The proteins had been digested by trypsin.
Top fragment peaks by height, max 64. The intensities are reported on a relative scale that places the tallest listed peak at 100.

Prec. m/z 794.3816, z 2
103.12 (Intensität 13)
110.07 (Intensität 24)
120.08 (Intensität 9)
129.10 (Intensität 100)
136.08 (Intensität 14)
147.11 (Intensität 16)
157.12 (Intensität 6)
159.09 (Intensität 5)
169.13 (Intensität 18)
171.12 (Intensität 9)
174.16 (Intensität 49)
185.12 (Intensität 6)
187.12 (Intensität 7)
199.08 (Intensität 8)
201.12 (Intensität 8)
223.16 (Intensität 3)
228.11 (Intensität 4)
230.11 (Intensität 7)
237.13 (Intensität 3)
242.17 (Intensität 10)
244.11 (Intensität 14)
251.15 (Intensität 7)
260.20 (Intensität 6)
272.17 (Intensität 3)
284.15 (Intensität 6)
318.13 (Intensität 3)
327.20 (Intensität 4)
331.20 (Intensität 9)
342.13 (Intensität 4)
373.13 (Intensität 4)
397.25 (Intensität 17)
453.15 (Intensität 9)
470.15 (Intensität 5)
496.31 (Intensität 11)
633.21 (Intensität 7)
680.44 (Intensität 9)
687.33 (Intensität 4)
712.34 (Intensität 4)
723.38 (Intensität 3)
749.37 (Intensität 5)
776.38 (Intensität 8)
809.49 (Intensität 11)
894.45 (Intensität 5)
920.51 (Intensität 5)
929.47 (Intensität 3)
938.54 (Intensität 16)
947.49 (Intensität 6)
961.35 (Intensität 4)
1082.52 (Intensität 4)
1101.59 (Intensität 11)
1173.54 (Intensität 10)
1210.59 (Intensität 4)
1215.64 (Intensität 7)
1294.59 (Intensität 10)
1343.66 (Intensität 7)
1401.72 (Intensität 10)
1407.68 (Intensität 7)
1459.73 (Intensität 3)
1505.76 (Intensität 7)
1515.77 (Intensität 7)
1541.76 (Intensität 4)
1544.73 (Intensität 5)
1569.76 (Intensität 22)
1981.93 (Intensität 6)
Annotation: 147.11 y1, 260.20 y2, 397.25 y3, 496.31 y4, 680.44 y6, 809.49 y7, 938.54 y8, 1101.59 y9, 1215.64 y10, 1459.73 y12, 373.13 b3, 129.10 y1-H2O, 920.51 y8-H2O, 470.15 b4-NH3, 633.21 b5-NH3, 961.35 b8-H2O, 712.34 b12-H2O(2+), 110.07 imm. H, 136.08 imm. Y
Sequence: QDENYEEAIVHLK
Est. probability: 90%
Molecular formula: C69H106N18O25; Intensity explained: 43%; Bonds covered: 10 of 12; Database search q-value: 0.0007; Measured neutral mass: 1586.749 Da; Stretches of unproven order: D2-E3, A8-I9